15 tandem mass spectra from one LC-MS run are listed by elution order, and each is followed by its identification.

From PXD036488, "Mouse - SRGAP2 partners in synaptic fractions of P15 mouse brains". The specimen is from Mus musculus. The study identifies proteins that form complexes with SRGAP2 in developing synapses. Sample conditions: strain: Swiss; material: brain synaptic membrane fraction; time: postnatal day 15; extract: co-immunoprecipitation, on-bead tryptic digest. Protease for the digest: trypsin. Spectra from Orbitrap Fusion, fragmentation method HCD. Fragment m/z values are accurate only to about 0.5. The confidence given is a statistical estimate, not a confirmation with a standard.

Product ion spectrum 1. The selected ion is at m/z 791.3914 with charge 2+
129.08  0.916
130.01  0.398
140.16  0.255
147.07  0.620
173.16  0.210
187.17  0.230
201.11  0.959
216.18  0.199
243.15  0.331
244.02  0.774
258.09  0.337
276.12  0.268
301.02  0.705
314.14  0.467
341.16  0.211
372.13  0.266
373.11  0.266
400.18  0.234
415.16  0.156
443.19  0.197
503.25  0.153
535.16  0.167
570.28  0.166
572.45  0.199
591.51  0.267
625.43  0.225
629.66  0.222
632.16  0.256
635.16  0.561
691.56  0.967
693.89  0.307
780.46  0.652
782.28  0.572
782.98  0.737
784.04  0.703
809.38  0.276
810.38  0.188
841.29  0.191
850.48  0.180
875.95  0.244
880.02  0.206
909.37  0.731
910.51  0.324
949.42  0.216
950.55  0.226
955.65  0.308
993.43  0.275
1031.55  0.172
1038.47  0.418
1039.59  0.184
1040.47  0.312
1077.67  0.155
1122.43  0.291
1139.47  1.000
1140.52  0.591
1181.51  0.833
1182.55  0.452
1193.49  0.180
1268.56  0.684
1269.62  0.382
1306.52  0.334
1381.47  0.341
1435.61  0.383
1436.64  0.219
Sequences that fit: {"AEIETEYSRNLEK": "confident, 99%"}
Elemental formula: C67H108N18O26
Bonds covered: 9 of 12
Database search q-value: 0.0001
Annotation: y1-H2O 129.08; y1 147.07; a2 173.16; b2 201.11; y2 276.12; b3 314.14; y3-NH3 372.13; a4 415.16; b4 443.19; y4 503.25; y9++ 570.28; y11++ 691.56; precursor-H2O++ 782.28; y7 909.37; y7 isotope 910.51; y8 1038.47; y8 isotope 1039.59; y9-NH3 1122.43; y9 1139.47; y9 isotope 1140.52; b10 1193.49; y10 1268.56; y10 isotope 1269.62; b11 1306.52; y11 1381.47; b12 1435.61; b12 isotope 1436.64

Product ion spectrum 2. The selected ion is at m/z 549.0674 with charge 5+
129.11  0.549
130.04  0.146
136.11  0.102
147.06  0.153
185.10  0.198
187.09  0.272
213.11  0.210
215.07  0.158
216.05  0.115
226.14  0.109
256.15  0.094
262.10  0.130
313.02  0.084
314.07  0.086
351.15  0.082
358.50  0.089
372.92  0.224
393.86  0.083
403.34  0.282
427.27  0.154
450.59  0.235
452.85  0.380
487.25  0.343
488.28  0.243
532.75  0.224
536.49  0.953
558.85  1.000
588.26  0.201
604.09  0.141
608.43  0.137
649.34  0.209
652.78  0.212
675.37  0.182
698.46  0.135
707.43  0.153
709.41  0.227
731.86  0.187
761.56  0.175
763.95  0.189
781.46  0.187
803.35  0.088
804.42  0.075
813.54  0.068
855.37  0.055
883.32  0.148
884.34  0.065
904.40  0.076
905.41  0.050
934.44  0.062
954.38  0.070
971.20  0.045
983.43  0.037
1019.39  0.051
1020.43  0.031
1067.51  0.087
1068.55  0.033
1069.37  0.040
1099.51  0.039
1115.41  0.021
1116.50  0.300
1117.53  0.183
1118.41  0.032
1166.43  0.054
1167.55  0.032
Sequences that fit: {"M[Oxidation]PSKPGEDFEHAALVPDTSKTPQDK": "confident, 98%"}
Elemental formula: C118H185N31O42S
Bonds covered: 12 of 24
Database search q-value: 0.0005
Annotation: y1-H2O 129.11; y1 147.06; y2 262.10; b3-H2O 314.07; y8++ 452.85; y4 487.25; y15+++ 536.49; y10++ 558.85; y5 588.26; y11++ 608.43; b13-H2O++ or y6-H2O 698.46; b13++ 707.43; y21+++ 761.56; b14++ 763.95; y7 803.35; b15++ 813.54; y8 904.40; y8 isotope 905.41; y9 1019.39; y9 isotope 1020.43; y10-NH3 1099.51; y10 1116.50; y10 isotope 1117.53

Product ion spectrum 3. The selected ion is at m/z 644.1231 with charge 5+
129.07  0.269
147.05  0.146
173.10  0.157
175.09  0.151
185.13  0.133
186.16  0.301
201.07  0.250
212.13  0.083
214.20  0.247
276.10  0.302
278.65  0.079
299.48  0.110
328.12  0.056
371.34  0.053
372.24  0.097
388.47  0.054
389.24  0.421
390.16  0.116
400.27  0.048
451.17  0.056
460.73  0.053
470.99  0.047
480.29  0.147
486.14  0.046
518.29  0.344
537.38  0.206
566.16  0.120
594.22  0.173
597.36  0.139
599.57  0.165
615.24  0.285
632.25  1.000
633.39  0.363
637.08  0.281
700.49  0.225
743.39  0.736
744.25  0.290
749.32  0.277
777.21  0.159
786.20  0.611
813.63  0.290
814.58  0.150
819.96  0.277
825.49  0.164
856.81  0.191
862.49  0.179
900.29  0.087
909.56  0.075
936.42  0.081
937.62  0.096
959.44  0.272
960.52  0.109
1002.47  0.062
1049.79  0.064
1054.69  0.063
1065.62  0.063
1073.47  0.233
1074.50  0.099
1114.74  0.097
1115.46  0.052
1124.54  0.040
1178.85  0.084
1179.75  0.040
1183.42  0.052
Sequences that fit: {"AEIHDLQEEHIKERQELEQTQNELTR": "confident, 99%"}
Elemental formula: C134H218N42O50
Bonds covered: 14 of 25
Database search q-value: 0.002
Annotation: a2 173.10; y1 175.09; b2 201.07; y2 276.10; y3-H2O 371.34; y3-NH3 372.24; y3 389.24; y3 isotope 390.16; b4 451.17; y4 518.29; b5 566.16; y5-NH3 615.24; y5 632.25; y5 isotope 633.39; b17+++ 700.49; b18+++ or y6-NH3 743.39; b19+++ 786.20; b20+++ 819.96; b21+++ 862.49; b8 936.42; b9 1065.62; b18++ 1114.74; b19++ 1178.85

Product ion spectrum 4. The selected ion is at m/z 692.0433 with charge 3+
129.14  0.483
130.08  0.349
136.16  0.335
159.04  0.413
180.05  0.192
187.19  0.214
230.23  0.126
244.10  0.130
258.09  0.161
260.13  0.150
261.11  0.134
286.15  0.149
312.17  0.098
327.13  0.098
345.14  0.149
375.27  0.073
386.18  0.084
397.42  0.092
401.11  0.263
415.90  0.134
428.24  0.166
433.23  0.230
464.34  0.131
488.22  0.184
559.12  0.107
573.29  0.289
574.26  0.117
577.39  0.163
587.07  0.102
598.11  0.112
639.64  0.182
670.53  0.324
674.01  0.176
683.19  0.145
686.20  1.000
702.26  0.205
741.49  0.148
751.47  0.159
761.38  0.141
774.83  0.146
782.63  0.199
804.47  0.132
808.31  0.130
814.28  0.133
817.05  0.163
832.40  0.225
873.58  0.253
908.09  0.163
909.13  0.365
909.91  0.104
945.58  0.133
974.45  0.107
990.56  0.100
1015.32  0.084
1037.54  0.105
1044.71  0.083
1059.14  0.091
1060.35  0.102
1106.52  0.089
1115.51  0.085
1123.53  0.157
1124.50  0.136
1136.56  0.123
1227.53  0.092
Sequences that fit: {"QEALVARYEALKEPMVAR": "probable, 90%"}
Elemental formula: C91H152N26O27S
Bonds covered: 8 of 17
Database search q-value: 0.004
Annotation: Y immonium 136.16; b2 258.09; b3-NH3 312.17; y3-H2O 327.13; y3 345.14; y7++ 415.90; y5 573.29; y5 isotope 574.26; precursor-H2O+++ 686.20; y6 702.26; b13++ or b7-NH3 751.47; y14++ 817.05; y15++ 873.58; y16++ 909.13; b9 1060.35

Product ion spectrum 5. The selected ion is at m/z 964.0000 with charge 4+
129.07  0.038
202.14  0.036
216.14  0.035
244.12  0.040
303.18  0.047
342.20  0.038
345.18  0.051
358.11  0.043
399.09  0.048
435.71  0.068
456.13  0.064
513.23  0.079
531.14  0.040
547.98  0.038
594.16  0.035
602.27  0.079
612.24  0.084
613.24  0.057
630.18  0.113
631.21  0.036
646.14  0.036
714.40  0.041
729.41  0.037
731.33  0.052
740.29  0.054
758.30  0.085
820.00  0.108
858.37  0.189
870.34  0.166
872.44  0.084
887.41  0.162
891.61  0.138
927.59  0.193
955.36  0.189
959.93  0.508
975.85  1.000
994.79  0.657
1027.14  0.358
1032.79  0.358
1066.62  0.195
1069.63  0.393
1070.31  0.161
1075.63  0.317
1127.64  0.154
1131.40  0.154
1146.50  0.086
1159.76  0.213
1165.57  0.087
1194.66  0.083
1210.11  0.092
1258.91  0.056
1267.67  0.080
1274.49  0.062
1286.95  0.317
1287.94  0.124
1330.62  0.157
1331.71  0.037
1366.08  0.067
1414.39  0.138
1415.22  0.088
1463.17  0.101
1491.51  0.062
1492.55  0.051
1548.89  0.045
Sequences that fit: {"AGSGSGGGVQNGPPASPTLAHEAAPLPSGRPRPTTNLFTK": "probable, 90%"}
Elemental formula: C166H266N52O54
Bonds covered: 16 of 39
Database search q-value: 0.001
Annotation: b3 216.14; b5-H2O 342.20; b6-H2O 399.09; b7-H2O 456.13; b8-H2O 513.23; b8 531.14; a9 602.27; b9-H2O 612.24; b9 630.18; b9 isotope 631.21; b10 758.30; y23-H2O+++ 820.00; y24+++ 858.37; b11 872.44; y25+++ 887.41; y16++ 891.61; precursor-H2O++++ 959.93; y28+++ 975.85; y29+++ 994.79; y19++ 1027.14; y30+++ 1032.79; y31+++ 1075.63; y33+++ 1127.64; y21++ 1131.40; y34+++ 1146.50; y35+++ 1165.57; b15 or y36+++ 1194.66; y24++ 1286.95; y11 or y25++ 1330.62; y26++ 1366.08; y27++ 1414.39; y28++ 1463.17; y29++ 1491.51

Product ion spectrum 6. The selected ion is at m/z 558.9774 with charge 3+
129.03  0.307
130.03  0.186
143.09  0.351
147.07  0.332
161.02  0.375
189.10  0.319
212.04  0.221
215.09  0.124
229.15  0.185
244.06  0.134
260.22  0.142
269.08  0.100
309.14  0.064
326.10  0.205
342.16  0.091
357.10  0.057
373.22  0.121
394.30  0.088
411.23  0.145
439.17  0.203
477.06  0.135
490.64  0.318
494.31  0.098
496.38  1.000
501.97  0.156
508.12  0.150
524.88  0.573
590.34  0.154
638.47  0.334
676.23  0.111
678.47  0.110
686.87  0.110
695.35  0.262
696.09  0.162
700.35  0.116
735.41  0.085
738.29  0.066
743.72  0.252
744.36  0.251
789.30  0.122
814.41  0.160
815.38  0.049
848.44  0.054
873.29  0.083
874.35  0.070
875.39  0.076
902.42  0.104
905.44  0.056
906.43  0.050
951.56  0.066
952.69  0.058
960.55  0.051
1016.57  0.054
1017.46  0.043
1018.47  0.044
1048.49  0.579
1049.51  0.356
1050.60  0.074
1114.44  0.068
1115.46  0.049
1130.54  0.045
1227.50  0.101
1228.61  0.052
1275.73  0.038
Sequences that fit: {"STPNGGIPHDNLVLIK": "confident, 99%"}
Elemental formula: C74H123N21O23
Bonds covered: 10 of 15
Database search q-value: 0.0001
Annotation: y1-H2O 129.03; y1 147.07; a2 161.02; b2 189.10; b5++ 229.15; y2 260.22; y3 373.22; b5-H2O 439.17; y14+++ 496.38; y9++ 524.88; y12++ 638.47; y13++ 695.35; y14++ 743.72; y7 814.41; y7 isotope 815.38; y8 951.56; y9 1048.49; y9 isotope 1049.51; y12 1275.73

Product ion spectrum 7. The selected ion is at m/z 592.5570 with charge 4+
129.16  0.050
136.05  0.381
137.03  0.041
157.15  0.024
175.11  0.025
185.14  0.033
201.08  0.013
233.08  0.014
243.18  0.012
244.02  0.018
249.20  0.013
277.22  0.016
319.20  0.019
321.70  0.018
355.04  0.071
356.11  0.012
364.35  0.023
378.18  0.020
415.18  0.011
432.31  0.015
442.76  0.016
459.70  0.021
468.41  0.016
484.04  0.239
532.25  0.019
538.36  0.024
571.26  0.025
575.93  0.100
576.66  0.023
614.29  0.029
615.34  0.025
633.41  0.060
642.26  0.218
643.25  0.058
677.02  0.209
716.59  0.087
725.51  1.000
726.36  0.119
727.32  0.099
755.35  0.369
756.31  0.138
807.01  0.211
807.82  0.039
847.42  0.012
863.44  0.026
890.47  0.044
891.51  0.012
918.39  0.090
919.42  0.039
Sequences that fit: {"ERPTSAIYPSDSFRQSLLGSR": "confident, 99%"}
Elemental formula: C102H163N31O34
Bonds covered: 8 of 20
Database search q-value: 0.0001
Annotation: Y immonium 136.05; y1 175.11; b8++ 459.70; y13+++ or b4 484.04; b5 571.26; y10++ 575.93; y11++ 633.41; b6 642.26; b6 isotope 643.25; y12++ 677.02; y13++ 725.51; b7 755.35; b7 isotope 756.31; y14++ 807.01; y15++ 863.44; b8 918.39; b8 isotope 919.42

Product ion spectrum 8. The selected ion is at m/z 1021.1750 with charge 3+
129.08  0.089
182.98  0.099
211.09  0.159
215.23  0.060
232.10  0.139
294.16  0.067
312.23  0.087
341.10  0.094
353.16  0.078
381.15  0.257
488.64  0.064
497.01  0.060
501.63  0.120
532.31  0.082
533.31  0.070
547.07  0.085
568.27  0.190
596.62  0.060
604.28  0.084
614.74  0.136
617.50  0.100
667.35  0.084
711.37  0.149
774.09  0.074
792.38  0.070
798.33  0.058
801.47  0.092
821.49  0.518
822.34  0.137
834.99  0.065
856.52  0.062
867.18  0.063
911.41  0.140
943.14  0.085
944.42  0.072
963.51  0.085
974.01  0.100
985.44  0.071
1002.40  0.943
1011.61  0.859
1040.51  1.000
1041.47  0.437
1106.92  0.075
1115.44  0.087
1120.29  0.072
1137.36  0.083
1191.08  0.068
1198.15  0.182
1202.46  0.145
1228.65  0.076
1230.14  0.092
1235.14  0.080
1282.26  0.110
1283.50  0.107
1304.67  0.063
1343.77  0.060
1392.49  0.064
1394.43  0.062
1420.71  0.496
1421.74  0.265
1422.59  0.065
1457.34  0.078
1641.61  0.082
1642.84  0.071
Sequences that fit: {"VNRLLDSLEPPGEPGPSTSIPENDTVDGR": "probable, 90%"}
Elemental formula: C129H209N37O49
Bonds covered: 9 of 28
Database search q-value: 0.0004
Annotation: y2 232.10; b3-NH3 353.16; y9++ 501.63; a5 568.27; b6 711.37; b7 798.33; y16++ 821.49; b8 911.41; b19++ 974.01; y9-NH3 985.44; y9 1002.40; y20++ 1011.61; b9 1040.51; b9 isotope 1041.47; y10 1115.44; y11 1202.46; b13 1420.71; b13 isotope 1421.74; y16 1641.61

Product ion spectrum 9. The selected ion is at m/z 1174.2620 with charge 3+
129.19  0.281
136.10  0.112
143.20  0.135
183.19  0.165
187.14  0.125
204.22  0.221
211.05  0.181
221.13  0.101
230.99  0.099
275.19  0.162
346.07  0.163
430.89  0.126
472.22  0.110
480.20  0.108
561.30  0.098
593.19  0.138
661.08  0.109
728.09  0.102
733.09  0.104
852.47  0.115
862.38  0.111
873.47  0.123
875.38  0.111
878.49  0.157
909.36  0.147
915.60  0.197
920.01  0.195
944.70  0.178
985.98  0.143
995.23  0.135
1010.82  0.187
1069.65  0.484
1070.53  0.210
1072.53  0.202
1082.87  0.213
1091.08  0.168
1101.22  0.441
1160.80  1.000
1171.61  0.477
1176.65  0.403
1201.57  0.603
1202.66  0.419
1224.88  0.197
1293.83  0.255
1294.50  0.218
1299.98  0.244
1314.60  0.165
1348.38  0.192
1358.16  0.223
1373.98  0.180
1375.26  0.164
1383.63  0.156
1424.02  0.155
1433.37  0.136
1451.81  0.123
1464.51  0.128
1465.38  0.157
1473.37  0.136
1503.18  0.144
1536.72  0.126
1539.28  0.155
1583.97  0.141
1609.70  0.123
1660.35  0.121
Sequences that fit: {"YGPQFTLQHVPDYRQNVYIPGSNATLTNAAGK": "confident, 99%"}
Elemental formula: C158H238N44O48
Bonds covered: 16 of 31
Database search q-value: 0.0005
Annotation: Y immonium 136.10; y2-NH3 187.14; y2 204.22; b2 221.13; y5++ 230.99; y3 275.19; y4 346.07; y6 561.30; b5 593.19; y20++ 1069.65; b9 1072.53; y30+++ 1101.22; b19++ 1160.80; b10 1171.61; y13 1201.57; y13 isotope 1202.66; y24++ 1293.83; y14 1314.60; y25++ 1358.16; b24++ 1373.98; b12 1383.63; b25++ 1424.02

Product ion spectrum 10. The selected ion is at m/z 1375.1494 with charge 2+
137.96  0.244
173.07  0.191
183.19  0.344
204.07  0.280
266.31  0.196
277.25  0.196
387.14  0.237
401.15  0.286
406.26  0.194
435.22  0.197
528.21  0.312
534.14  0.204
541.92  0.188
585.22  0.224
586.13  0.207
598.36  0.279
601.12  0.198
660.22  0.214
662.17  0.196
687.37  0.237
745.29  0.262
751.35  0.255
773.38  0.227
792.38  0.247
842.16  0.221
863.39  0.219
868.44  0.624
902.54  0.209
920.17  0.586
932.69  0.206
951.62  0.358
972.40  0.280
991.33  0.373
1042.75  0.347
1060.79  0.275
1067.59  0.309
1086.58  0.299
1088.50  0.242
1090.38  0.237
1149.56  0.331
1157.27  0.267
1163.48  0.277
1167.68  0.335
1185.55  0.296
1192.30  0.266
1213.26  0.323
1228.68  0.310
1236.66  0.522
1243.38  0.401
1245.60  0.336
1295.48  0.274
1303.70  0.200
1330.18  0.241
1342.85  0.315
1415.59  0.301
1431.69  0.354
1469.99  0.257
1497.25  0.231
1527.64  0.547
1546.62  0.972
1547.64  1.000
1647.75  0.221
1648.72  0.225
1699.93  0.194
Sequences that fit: {"GELSDTGIESLTPEETVAGAEEQATSK": "confident, 99%"}
Elemental formula: C113H185N29O50
Bonds covered: 13 of 26
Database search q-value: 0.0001
Annotation: b4 387.14; y4 406.26; y5 534.14; b6-H2O 585.22; b7 660.22; a8 745.29; b8 773.38; y7 792.38; y8 863.39; b9 902.54; y9 920.17; y10 991.33; y11 1090.38; b12-H2O 1185.55; y15 1546.62; y15 isotope 1547.64; y16 1647.75; y16 isotope 1648.72

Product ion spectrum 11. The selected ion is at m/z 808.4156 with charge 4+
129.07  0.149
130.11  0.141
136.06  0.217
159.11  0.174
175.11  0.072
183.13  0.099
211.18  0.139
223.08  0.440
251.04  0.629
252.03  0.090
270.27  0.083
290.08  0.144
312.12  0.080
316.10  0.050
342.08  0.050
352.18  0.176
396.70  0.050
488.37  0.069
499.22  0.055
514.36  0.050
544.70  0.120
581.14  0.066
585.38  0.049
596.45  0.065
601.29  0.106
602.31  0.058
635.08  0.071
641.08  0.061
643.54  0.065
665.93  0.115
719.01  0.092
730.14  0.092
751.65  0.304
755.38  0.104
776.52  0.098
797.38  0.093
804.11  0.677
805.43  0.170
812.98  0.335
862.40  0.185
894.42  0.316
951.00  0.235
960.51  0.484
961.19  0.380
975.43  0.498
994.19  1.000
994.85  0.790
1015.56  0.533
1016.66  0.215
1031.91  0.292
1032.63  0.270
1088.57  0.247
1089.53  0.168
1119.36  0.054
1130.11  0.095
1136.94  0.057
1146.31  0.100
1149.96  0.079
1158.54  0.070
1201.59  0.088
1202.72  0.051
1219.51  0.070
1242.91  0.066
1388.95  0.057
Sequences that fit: {"HLTPLGREFEGEEEYLEILGITREQSGK": "probable, 90%"}
Elemental formula: C142H224N38O48
Bonds covered: 11 of 27
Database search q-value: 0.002
Annotation: y1-H2O 129.07; Y immonium 136.06; a2 223.08; b2 251.04; b3 352.18; y9++ 488.37; y10++ 544.70; b6-H2O or y11++ 601.29; y20+++ 776.52; y7 805.43; b14++ 812.98; b15++ 894.42; b16++ 951.00; y25+++ 960.51; y9 975.43; y26+++ 994.19; b17++ 1015.56; y27+++ 1031.91; y10 1088.57; y10 isotope 1089.53; y11 1201.59; y11 isotope 1202.72

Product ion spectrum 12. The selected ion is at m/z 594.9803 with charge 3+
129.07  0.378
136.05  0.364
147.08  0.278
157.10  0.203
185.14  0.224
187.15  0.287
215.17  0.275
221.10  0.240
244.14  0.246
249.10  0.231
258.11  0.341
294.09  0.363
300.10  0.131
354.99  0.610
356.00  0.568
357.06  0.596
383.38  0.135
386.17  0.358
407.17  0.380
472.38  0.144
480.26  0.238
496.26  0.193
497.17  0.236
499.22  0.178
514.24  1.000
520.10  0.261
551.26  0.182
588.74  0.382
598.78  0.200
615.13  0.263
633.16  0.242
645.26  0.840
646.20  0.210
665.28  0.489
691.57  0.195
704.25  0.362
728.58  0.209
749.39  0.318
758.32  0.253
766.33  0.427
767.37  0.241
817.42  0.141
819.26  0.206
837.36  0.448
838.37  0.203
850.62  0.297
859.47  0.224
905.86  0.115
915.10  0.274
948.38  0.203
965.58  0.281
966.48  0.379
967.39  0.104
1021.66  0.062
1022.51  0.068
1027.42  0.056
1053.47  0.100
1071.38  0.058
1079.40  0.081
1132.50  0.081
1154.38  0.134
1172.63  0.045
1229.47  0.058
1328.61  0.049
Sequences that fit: {"NEYLLALEATNASVFK": "confident, 99%"}
Elemental formula: C81H127N19O26
Bonds covered: 13 of 15
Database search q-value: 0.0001
Annotation: y1-H2O 129.07; Y immonium 136.05; y1 147.08; b2 244.14; y2 294.09; b3 407.17; y4 480.26; b4 520.10; y5 551.26; b5 633.16; y6 665.28; b6 704.25; y7 766.33; y7 isotope 767.37; b7 817.42; y8 837.36; y8 isotope 838.37; y9-H2O 948.38; y9 966.48; y9 isotope 967.39; y10 1079.40; y11-H2O 1132.50

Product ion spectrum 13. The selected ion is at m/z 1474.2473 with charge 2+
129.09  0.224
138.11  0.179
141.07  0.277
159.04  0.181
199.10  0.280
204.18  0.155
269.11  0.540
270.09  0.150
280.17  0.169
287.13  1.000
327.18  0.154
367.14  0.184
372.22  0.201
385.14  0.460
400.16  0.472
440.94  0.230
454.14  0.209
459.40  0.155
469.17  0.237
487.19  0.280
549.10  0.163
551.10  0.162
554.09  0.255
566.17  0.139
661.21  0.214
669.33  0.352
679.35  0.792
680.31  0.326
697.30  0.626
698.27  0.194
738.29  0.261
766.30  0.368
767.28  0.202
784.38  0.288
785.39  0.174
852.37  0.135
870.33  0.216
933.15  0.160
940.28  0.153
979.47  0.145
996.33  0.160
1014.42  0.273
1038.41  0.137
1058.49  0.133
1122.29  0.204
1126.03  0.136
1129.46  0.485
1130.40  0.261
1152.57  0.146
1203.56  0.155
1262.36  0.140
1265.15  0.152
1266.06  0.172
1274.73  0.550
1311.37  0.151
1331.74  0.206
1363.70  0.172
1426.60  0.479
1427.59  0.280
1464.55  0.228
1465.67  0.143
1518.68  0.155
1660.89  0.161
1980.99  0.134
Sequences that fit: {"GTQLPTVSPSPPVM[Oxidation]IPTVPHTEYIEGSP": "probable, 90%"}
Elemental formula: C132H207N31O43S
Bonds covered: 7 of 27
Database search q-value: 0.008
Annotation: b2-H2O 141.07; b2 159.04; b3-H2O 269.11; b3 287.13; a4 372.22; b4 400.16; a5 469.17; a7 669.33; b7-H2O 679.35; b7-H2O isotope 680.31; b7 697.30; b7 isotope 698.27; b8-H2O 766.30; b8 784.38; b8 isotope 785.39; y17-H2O++ 933.15; y9-H2O 1014.42; y21++ 1126.03; y10 1129.46; y10 isotope 1130.40; y24++ 1274.73; y13 1426.60; y13 isotope 1427.59

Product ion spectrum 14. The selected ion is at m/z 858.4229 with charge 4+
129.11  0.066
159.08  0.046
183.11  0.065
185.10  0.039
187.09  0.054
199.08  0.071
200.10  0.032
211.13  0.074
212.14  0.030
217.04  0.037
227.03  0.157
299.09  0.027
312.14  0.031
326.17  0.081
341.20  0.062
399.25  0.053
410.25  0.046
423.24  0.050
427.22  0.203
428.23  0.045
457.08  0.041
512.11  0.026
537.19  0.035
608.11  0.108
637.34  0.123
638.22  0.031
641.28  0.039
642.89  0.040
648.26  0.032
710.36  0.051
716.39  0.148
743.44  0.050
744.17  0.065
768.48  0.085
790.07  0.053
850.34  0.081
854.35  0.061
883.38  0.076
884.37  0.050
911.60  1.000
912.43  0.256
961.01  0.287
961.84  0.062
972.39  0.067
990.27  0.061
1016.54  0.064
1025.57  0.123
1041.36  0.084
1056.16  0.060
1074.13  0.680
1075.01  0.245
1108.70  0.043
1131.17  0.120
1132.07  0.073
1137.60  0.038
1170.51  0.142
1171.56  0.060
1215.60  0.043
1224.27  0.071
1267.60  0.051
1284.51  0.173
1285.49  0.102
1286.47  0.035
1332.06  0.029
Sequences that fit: {"KANIPIMDTGENPEVPFPRDMIDLEANFEK": "confident, 99%"}
Elemental formula: C151H236N38O49S2
Bonds covered: 13 of 29
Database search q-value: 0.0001
Annotation: y1-H2O 129.11; b2-NH3 183.11; b4-NH3 410.25; y3 423.24; b4 427.22; b4 isotope 428.23; y4 537.19; y5 or y15+++ 608.11; b6 637.34; b6 isotope 638.22; b12++ 642.89; y18+++ 716.39; b7 768.48; y7 850.34; b8 883.38; b8 isotope 884.37; y15++ 911.60; y16++ 961.01; y17++ 1025.57; b10 1041.36; y18++ 1074.13; y19++ 1131.17; b11 1170.51; b11 isotope 1171.56; b12-NH3 1267.60; b12 1284.51; b12 isotope 1285.49; y23++ 1332.06

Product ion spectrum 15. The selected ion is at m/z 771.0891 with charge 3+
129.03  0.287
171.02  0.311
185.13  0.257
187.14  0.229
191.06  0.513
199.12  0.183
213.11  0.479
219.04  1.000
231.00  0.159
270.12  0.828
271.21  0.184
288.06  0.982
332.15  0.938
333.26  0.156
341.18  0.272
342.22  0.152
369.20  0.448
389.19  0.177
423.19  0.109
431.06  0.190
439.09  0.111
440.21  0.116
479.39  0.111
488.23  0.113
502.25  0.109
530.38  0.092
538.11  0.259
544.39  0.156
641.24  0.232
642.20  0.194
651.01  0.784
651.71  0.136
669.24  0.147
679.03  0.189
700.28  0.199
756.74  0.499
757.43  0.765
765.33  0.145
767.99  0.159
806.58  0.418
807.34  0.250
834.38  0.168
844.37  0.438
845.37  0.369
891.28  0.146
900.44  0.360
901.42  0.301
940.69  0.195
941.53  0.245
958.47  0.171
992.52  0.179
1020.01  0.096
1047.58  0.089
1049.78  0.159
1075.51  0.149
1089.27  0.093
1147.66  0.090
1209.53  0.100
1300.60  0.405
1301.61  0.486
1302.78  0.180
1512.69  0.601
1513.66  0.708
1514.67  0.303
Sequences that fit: {"AFLVGIVVPDPEVMPSWAQKK": "probable, 90%"}
Elemental formula: C109H171N25O28S
Bonds covered: 8 of 20
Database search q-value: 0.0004
Annotation: y1-H2O 129.03; a2 191.06; b2 219.04; b3 332.15; b5 488.23; y14+++ or y9++ 538.11; y11++ 651.01; b13++ 669.24; b7 or y12-NH3++ 700.28; y13++ 756.74; precursor-H2O+++ 765.33; y14++ 806.58; y7 844.37; y8-NH3 958.47; y11 1300.60; y13 1512.69; y13 isotope 1513.66